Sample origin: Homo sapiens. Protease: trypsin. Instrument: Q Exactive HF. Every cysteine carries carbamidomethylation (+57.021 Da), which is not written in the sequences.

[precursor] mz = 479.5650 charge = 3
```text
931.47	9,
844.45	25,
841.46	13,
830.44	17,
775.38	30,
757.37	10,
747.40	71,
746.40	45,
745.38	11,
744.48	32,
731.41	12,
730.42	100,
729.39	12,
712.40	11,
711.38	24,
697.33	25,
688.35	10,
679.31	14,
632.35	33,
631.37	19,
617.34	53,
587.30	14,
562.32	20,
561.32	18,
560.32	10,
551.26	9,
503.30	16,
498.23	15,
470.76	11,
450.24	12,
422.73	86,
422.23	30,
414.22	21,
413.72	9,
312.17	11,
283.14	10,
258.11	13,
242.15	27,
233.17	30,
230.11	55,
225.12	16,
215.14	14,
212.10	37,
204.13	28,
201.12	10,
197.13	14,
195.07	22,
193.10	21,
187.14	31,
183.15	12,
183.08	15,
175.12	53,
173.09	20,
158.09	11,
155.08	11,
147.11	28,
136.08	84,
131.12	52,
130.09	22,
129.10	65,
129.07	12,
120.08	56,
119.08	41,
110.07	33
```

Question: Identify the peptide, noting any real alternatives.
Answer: LQEAGYSTHM(+15.99)VGK
Est. probability: 0.99

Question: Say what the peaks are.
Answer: 110.07 -> Imm-H, 129.10 -> y1-H2O, 130.09 -> y1-NH3, 136.08 -> Imm-Y, 147.11 -> y1, 204.13 -> y2, 225.12 -> b2-NH3, 242.15 -> b2, 450.24 -> y4, 498.23 -> y9^2, 587.30 -> y5, 688.35 -> y6, 711.38 -> y7-CH4SO, 757.37 -> y7-H2O, 775.38 -> y7, 931.47 -> y9-CH4SO

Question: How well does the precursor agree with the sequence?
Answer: A theoretical m/z of 479.5661 puts the error at -2.4 ppm.

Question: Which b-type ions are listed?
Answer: b2.

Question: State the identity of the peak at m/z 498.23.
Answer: m/z 498.23, ion y9^2, the last 9 residues (GYSTHMVGK), charge 2+.